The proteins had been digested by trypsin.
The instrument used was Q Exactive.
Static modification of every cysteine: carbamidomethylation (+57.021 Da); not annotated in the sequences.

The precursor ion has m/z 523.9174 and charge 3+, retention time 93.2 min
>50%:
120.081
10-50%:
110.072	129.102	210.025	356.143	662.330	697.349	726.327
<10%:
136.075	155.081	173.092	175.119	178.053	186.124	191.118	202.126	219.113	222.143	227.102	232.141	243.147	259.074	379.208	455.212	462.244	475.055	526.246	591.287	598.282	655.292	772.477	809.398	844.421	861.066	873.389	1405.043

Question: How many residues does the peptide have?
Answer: Its length is 14 residues.

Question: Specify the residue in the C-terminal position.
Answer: Residue: arginine (R).

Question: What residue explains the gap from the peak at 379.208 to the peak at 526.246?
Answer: The separation is 147.038, consistent with methionine (M) with oxidation at residue mass 147.035.

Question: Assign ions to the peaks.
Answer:
- y1 +R, 175.119
- y2 +G, 232.141
- y3 +F, 379.208
- y4 +M(ox), 526.246
- y5 +E, 655.292
- y6 +A, 726.327
- y7 +F, 873.389
- b3 +GGK, 243.147
- b6 +PEE, 598.282
- b7 +V, 697.349
- b8 +F, 844.421
- y4-64, 462.244
- y5-64, 591.287
- y6-64, 662.330
- y7-64, 809.398
- internal GK, 186.124
- internal FA-28, 191.118
- internal FA, 219.113
- internal PE, 227.102
- internal PEE, 356.143
- internal PEEV, 455.212
- Imm-F, 120.081

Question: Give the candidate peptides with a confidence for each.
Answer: GGKPEEVFAEM(ox)FGR (confident, 99%)

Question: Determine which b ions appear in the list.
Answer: b3, b6, b7 and b8.